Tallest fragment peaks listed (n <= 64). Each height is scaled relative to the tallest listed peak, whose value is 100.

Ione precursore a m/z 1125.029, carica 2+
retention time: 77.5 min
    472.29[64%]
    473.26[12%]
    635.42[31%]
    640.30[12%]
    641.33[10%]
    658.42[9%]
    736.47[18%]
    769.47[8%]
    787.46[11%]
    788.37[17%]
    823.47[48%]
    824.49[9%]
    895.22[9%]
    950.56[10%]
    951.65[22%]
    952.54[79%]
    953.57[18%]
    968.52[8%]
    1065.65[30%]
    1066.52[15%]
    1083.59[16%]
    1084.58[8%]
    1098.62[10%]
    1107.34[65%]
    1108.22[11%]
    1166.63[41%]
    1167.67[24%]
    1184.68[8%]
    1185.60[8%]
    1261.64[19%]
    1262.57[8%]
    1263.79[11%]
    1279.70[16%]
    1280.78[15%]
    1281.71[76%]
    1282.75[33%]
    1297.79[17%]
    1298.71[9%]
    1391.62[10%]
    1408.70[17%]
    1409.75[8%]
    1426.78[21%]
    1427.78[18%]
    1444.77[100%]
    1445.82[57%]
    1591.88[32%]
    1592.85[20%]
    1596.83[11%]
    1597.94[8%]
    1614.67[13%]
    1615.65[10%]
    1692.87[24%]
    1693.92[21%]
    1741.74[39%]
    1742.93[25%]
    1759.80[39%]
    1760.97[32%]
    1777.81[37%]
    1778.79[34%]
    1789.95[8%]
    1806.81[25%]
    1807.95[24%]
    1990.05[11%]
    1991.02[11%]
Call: EEALNTFYDTIESTYPDIK (prob. 99%)
Elemental formula: C101H149N21O37 | Theoretical neutral mass: 2248.0423 Da | Matched intensity: 82% | Bonds covered: 14 of 18 | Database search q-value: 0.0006 | Source protein: Multiple sugar transport system substrate-binding protein (SAMN02745229_02958, A0A1M6AGV5) | Taxon: Butyrivibrio fibrisolvens | Order not fixed by the main ion series: A3-L4, P16-D17, I18-K19
Fragment ions:
y(12) 1444.77
y(8) 952.54
y(11) 1281.71
y(4) 472.29
y(12) 13C 1445.82
y(7) 823.47
y(10) 1166.63
b(15)-H2O 1759.80
b(15) 1777.81
b(15) 13C 1778.79
y(11) 13C 1282.75
y(13) 1591.88
b(15)-H2O 13C 1760.97
y(5) 635.42
y(9) 1065.65
y(15) 1806.81
y(15) 13C 1807.95
y(14) 1692.87
y(10) 13C 1167.67
y(16)-H2O 2+ or b(8)-NH3 951.65
b(12) or y(12)-H2O 1426.78
y(14) 13C 1693.92
y(13) 13C 1592.85
y(8) 13C 953.57
y(6) 736.47
b(11) 1297.79
b(12)-H2O 1408.70
b(7)-NH3 788.37
b(9) 1083.59
b(11)-H2O 1279.70
b(11)-H2O 13C 1280.78
b(14) 1614.67
b(6)-H2O 640.30
y(4) 13C 473.26
b(14)-H2O 1596.83
b(17) 1990.05
b(7)-H2O 787.46
y(17) 1991.02
b(8)-H2O 950.56
b(14) 13C 1615.65
y(15)-H2O 2+ 895.22
y(7) 13C 824.49
b(11) 13C 1298.71
b(6) 658.42
b(9) 13C 1084.58
b(8) 968.52
b(10) 1184.68
b(14)-H2O 13C 1597.94
y(15)-NH3 1789.95

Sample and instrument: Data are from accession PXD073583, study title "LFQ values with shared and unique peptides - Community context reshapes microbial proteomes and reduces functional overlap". Sample conditions: medium: YCFA medium. Proteolytic enzyme: trypsin. Fragmentation by CID. Fragment m/z values are accurate only to about 0.5.